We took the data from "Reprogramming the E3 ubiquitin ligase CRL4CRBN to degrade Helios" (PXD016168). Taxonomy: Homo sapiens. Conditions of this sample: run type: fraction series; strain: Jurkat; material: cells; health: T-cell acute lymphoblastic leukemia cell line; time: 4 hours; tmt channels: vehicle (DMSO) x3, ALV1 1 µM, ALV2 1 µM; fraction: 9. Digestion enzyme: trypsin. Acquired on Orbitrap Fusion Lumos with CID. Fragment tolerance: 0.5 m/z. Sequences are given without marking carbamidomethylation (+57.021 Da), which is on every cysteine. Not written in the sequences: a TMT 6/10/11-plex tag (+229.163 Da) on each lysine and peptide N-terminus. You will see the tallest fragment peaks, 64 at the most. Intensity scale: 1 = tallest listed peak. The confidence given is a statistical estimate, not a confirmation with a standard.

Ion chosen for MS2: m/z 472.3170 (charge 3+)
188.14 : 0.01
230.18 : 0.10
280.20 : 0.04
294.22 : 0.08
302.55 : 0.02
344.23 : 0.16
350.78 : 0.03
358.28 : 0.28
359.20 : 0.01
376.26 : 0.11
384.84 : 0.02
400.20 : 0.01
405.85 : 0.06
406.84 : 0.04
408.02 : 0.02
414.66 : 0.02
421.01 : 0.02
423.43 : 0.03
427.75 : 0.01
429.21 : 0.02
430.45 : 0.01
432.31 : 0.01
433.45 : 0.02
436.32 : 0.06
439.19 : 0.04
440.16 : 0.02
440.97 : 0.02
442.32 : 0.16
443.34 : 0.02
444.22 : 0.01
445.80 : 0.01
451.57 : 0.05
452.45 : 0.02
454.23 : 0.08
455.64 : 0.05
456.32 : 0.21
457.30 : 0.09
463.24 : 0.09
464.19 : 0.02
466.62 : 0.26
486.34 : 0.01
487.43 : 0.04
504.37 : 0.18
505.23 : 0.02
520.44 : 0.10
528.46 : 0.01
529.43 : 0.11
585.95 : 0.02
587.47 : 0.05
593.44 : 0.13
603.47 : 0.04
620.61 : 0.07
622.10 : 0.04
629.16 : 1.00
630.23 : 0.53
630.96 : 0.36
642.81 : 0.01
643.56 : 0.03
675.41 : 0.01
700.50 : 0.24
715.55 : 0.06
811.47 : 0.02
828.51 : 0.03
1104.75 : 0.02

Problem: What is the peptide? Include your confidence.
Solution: KQLGPGK
How sure: 0.95

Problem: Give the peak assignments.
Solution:
m/z 294.22: y4 2+ or b1 2+
m/z 350.78: y5 2+
m/z 358.28: y1-H2O or b2 2+
m/z 376.26: y1
m/z 433.45: y2
m/z 466.62: precursor-H2O 3+
m/z 520.44: b6 2+
m/z 700.50: y5
m/z 715.55: b2

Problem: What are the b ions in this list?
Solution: b2 and b6.

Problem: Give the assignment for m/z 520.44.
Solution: The annotation at m/z 520.44 is b6 2+, which stands for the first 6 residues (KQLGPG), charge 2+.

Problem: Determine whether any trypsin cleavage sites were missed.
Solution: Yes: after K1 (1 in all).